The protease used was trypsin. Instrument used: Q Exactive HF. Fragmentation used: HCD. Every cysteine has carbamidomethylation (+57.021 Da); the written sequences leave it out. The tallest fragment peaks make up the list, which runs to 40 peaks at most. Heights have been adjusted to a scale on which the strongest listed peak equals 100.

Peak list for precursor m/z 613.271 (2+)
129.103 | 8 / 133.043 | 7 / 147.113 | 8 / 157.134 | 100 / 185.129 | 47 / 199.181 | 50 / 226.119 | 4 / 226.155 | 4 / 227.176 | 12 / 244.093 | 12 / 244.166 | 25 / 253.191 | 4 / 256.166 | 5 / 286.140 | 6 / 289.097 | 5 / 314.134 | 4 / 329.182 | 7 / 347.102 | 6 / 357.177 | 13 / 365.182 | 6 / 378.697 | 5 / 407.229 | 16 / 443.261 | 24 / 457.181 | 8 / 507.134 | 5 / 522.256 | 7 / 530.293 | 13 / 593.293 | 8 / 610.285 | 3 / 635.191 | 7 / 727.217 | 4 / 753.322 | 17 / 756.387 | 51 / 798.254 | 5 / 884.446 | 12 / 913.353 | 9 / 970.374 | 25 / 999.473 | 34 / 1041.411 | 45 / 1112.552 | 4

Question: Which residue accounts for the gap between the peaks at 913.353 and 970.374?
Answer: The observed gap, 57.021, agrees with the residue mass of glycine (G), 57.021.

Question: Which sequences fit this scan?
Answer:
- AIAGCCADYPK 99%

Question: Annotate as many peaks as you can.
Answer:
129.103,y1-H2O
133.043,C(cam) immonium
147.113,y1
157.134,a2
185.129,b2
226.155,y2-H2O
244.166,y2
256.166,b3
289.097,internal-AGC
347.102,internal-CAD
407.229,y3
457.181,y7^2
507.134,internal-CCAD
522.256,y4
593.293,y5
753.322,y6
913.353,y7
970.374,y8
1041.411,y9

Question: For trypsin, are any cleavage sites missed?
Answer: Count: 0.

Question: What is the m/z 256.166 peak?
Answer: m/z 256.166 represents b3, namely the first 3 residues (AIA), charge 1+.